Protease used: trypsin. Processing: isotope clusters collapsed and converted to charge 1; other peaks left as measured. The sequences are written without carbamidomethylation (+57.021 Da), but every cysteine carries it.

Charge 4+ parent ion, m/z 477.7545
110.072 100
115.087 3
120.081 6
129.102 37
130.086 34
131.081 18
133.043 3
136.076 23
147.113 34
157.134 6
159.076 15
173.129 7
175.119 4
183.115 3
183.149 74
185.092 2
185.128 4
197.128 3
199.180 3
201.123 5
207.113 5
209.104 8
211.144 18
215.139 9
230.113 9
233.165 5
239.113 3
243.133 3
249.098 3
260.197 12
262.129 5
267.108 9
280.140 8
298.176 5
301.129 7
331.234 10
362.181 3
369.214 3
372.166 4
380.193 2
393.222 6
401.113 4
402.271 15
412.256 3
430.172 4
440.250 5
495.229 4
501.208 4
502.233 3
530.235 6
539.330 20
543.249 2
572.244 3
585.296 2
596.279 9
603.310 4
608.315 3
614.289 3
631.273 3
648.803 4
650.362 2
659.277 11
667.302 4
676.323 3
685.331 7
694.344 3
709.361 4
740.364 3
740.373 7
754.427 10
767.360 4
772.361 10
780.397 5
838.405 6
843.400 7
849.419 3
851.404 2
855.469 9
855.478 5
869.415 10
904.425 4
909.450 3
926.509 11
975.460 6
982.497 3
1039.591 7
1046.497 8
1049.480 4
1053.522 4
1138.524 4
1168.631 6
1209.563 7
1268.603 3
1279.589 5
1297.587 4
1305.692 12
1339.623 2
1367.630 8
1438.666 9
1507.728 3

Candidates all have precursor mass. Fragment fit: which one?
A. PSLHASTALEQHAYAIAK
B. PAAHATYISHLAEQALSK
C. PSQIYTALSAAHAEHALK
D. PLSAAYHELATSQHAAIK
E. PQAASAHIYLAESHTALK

Best fit: D

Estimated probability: 99%
Annotated peaks: 110.07 imm(H), 183.15 a(2), 129.10 y(1)-H2O, 147.11 y(1), 130.09 y(1)-NH3, 136.08 imm(Y), 539.33 y(5), 211.14 b(2), 131.08 internal SA-CO, 402.27 y(4), 159.08 internal SA, 260.20 y(2), 1305.69 y(12), 926.51 y(9), 331.23 y(3), 754.43 y(7), 869.42 b(8), 267.11 internal HE, 230.11 internal SAA, 855.47 y(8), 215.14 internal EL-CO, 209.10 internal HA, 280.14 internal HAA, 301.13 internal YH, 173.13 internal LS-CO, 740.37 b(7), 1039.59 y(10), 393.22 internal HAAI, 1168.63 y(11), 157.13 internal LA-CO, 440.25 b(5), 298.18 b(3), 201.12 internal LS, 501.21 internal AYHE, 603.31 b(6), 372.17 internal AYH, 185.13 internal LA, 430.17 internal YHE, 982.50 b(9), 249.10 internal HE-H2O, 362.18 internal HEL-H2O, 243.13 internal EL, 412.26 a(5), 369.21 b(4), 239.11 internal HE-CO, 380.19 internal HEL, 650.36 y(6)-NH3, 851.40 b(8)-H2O